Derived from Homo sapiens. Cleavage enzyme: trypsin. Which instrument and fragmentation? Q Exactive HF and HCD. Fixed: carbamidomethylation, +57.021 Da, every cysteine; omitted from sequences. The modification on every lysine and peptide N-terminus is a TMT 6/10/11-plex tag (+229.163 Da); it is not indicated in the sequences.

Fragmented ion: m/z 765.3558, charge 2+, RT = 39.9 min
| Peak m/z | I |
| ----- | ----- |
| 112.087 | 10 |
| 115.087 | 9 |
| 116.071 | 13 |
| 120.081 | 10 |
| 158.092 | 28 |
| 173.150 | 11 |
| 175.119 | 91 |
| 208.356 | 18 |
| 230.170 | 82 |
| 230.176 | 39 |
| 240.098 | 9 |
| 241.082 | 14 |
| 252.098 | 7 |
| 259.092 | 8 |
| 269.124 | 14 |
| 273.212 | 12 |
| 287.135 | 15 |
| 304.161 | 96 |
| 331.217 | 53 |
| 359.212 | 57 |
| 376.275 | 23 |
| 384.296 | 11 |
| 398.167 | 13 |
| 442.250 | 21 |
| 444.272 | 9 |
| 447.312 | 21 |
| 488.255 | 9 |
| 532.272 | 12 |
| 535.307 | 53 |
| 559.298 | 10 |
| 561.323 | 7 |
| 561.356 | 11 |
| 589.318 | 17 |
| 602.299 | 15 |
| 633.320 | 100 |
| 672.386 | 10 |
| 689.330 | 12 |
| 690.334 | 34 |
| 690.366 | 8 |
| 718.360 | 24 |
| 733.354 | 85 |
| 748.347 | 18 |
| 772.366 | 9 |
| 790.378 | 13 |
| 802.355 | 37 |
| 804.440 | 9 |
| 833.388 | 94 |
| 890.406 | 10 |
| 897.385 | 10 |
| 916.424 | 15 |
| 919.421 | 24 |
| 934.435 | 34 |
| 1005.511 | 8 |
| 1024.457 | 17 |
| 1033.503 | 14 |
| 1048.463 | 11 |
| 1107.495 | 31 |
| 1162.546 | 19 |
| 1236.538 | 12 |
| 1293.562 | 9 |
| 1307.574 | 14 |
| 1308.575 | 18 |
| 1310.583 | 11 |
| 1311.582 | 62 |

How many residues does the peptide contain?
Residue count: 10.

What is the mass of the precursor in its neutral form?
First m/z − 1.00728, then × 2: 1528.697 Da.

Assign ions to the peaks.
[(175.119, "y(1)+"), (304.161, "y(2)+"), (532.272, "y(4)+"), (633.320, "y(5)+"), (748.347, "y(6)+"), (1024.457, "y(8)+"), (359.212, "b(1)+"), (897.385, "b(5)+"), (158.092, "y(1)-NH3+"), (287.135, "y(2)-NH3+"), (1107.495, "y(9)-CH4SO+"), (442.250, "b(2)-CH4SO+"), (589.318, "b(3)-CH4SO+"), (718.360, "b(4)-CH4SO+"), (833.388, "b(5)-CH4SO+"), (934.435, "b(6)-CH4SO+"), (1033.503, "b(7)-CH4SO+"), (1162.546, "b(8)-CH4SO+"), (331.217, "a(1)+"), (733.354, "p-CH4SO++"), (112.087, "immonium R-NH3"), (120.081, "immonium F"), (230.170, "whole tag")]

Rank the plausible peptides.
EM(ox)FEDTVEER [99%]

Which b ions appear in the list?
b1 and b5.